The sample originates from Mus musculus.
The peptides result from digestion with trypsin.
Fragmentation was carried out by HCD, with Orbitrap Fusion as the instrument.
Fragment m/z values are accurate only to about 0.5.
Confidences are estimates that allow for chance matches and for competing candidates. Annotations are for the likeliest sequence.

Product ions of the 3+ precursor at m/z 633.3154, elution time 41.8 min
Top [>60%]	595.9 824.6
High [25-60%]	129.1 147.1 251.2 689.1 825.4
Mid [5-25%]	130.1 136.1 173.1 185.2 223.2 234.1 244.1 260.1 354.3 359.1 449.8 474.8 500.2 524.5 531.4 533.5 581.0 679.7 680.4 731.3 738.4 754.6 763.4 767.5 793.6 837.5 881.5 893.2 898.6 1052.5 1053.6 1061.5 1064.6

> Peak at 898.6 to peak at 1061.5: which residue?
Difference 162.9, in line with tyrosine (Y) (residue mass 163.1).

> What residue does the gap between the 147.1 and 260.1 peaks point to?
The peaks are 113.0 apart, matching leucine or isoleucine (L/I) with residue mass 113.1.

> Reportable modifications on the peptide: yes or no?
No, nothing to report.

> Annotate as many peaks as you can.
147.1 -> y1 +K, 260.1 -> y2 +L, 738.4 -> y6, 837.5 -> y7 +V, 767.5 -> y12++, 824.6 -> y13++ +N, 893.2 -> y14++ +H, 595.9 -> y14+++, 251.2 -> b2 +LH, 898.6 -> b7, 449.8 -> b7++, 1061.5 -> b8 +Y, 531.4 -> b8++, 581.0 -> b9++ +V, 689.1 -> b11++ +SE, 754.6 -> b12++ +M, 129.1 -> y1-H2O, 223.2 -> a2, 136.1 -> Imm-Y

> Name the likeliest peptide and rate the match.
LHNDRVYYVSEMMLK (prob. 0.99)

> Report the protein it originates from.
60S ribosome subunit biogenesis protein NIP7 homolog (Nip7, Q9CXK8), residues 39 to 53.

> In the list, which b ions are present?
b2, b7, b8, b9, b11 and b12.